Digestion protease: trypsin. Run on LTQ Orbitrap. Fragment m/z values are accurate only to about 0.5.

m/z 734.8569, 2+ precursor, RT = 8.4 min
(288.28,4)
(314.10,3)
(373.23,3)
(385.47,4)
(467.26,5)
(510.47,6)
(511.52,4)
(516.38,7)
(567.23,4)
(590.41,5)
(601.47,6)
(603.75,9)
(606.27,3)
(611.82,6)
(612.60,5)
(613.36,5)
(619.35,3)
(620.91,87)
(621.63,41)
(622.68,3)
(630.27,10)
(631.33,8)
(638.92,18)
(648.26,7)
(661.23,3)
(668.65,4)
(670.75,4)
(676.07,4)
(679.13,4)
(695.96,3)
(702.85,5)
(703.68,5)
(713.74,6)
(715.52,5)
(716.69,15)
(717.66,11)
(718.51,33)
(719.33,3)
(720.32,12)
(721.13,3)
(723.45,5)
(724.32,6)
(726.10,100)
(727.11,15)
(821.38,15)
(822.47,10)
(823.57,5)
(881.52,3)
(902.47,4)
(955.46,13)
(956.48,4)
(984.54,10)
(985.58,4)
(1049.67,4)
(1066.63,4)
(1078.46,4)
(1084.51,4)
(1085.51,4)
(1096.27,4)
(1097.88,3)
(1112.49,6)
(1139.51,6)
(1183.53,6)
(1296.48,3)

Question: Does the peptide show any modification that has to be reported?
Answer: None.

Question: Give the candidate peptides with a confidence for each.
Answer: EQVQYPVDHPEK (0.99)

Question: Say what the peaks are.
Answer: 373.23 = y3, 467.26 = b4-H2O, 606.27 = y10(2+), 630.27 = b5-H2O, 648.26 = b5, 724.32 = y6, 726.10 = precursor-H2O(2+), 821.38 = y7, 822.47 = y7 13C, 984.54 = y8, 985.58 = y8 13C, 1078.46 = b9-H2O, 1112.49 = y9

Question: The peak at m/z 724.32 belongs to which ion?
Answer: For m/z 724.32, the assignment is y6: the last 6 residues (VDHPEK), charge 1+.

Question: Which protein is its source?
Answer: Cell division control protein Cdc48 (LEL_03115, A0A168IT16, Akanthomyces lecanii), residues 508 to 519.

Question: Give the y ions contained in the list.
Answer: y3, y6, y7, y8, y9 and y10.

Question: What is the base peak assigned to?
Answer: m/z 726.10 is due to precursor-H2O(2+), that is, the whole peptide after loss of water.